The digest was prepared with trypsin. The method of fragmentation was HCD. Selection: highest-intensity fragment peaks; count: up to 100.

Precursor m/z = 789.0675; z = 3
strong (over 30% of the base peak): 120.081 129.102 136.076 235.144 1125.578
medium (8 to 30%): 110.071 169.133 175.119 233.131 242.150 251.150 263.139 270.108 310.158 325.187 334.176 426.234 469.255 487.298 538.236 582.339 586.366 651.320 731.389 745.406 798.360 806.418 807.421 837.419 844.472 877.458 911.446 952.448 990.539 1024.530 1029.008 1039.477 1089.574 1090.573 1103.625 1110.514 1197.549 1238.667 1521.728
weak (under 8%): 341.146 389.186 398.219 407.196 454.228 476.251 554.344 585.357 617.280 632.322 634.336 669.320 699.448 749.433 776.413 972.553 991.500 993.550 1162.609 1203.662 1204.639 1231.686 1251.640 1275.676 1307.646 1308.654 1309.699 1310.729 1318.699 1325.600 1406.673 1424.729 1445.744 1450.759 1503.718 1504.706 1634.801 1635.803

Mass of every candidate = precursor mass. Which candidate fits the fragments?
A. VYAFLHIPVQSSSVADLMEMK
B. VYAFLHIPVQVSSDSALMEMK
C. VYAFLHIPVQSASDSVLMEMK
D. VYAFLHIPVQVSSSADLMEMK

C (VYAFLHIPVQSASDSVLMEMK).

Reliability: 99%
Peak labels: immonium H = 110.07 | immonium F = 120.08 | y1-H2O = 129.10 | immonium Y = 136.08 | a2 = 235.14 | internal-LH = 251.15 | b2 = 263.14 | internal-PVQ = 325.19 | b3 = 334.18 | y3-H2O = 389.19 | internal-FLH = 398.22 | y3 = 407.20 | internal-AFLH = 469.26 | y4 = 538.24 | y5 = 651.32 | b6 = 731.39 | y7 = 837.42 | b7 = 844.47 | y8 = 952.45 | y9 = 1039.48 | y10 = 1110.51 | y11 = 1197.55 | b12-NH3 = 1309.70 | y12 = 1325.60 | y13-H2O = 1406.67 | y14-H2O = 1503.72 | y14-NH3 = 1504.71 | y14 = 1521.73 | y15 = 1634.80 | y15 isotope = 1635.80